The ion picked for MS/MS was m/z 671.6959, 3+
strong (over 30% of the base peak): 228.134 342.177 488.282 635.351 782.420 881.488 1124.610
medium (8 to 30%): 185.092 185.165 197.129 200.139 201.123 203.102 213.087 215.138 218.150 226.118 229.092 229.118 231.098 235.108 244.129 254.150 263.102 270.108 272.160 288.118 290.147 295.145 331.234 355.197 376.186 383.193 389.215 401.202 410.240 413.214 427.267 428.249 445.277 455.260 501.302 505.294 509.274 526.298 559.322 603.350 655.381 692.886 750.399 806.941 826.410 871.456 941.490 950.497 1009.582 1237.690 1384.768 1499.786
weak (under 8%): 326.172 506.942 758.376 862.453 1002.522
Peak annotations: 201.123 int. LD-28; 203.102 int. TE-28; 213.087 int. TE-18; 229.118 int. LD; 231.098 int. TE; 235.108 int. DF-28; 244.129 int. DK; 254.150 b3-18; 263.102 int. DF; 270.108 int. GTE-18; 272.160 b3; 288.118 int. GTE; 290.147 y2; 295.145 int. FF; 376.186 int. LDF; 383.193 b4-18; 389.215 y3; 401.202 b4; 488.282 y4; 505.294 y8^2+; 635.351 y5; 692.886 y11^2+; 750.399 y12^2+; 758.376 b7-18; 782.420 y6; 806.941 y13^2+; 871.456 y14^2+; 881.488 y7; 941.490 y16-18^2+; 950.497 y16^2+; 1009.582 y8; 1124.610 y9; 1237.690 y10; 1384.768 y11; 1499.786 y12
Leading candidate: LGTELDFIDKVFFVVDR
Probability: 0.99
Chemical formula: C95H145N21O27; Error: +2.0 ppm; Cleavages seen: 14 of 16; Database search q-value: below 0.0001; Measured neutral mass: 2012.066 Da; Order taken from the database: G2-T3, D16-R17

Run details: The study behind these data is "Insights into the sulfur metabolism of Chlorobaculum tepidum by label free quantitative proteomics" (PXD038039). Derived from Chlorobaculum tepidum TLS. Sample conditions: material: whole cell lysate; time: 20 hours post incubation. Digestion of the proteins employed trypsin. Dissociation method: HCD.